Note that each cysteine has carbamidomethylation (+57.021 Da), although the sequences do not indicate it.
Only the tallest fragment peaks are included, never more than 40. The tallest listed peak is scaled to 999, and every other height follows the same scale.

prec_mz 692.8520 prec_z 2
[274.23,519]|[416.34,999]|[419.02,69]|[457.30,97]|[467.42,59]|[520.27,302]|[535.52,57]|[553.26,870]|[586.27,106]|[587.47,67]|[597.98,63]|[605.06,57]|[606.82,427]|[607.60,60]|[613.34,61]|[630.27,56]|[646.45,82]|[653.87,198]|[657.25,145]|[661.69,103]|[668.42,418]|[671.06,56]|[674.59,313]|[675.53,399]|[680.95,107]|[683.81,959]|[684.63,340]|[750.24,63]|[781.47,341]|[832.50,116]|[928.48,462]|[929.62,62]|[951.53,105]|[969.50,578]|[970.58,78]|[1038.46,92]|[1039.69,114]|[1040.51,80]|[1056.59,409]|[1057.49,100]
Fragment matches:
416.34  y4
457.30  b5
553.26  y5
586.27  b6-H2O
597.98  y11-H2O 2+
606.82  y11 2+
657.25  y12 2+
668.42  y6
683.81  precursor-H2O 2+
781.47  y7
832.50  b8
928.48  y8
929.62  y8 isotope
951.53  b9-H2O
969.50  b9
970.58  b9 isotope
1056.59  y9
1057.49  y9 isotope
Best candidate: ATGVQFLDHPSGR
Confidence: 99%
Molecular formula: C60H93N19O19 | Calculated monoisotopic mass: 1383.6895 Da | Error: -0.0 ppm | Bond coverage: 8 of 12 | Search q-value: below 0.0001 | Neutral mass: 1383.689 Da | Order taken from the database: G3-V4, P10-R13

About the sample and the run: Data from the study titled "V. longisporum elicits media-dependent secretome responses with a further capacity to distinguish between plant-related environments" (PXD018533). Organism: Verticillium longisporum. Sample conditions: strain: Vl43; material: culture supernatant (exoproteome); medium: simulated xylem medium; time: 4 days in test medium after 4 days pre-culture. Proteins were subjected to digestion with trypsin. Recorded with CID fragmentation (instrument: LTQ Orbitrap Velos). Expect fragment mass errors of up to 0.5 m/z.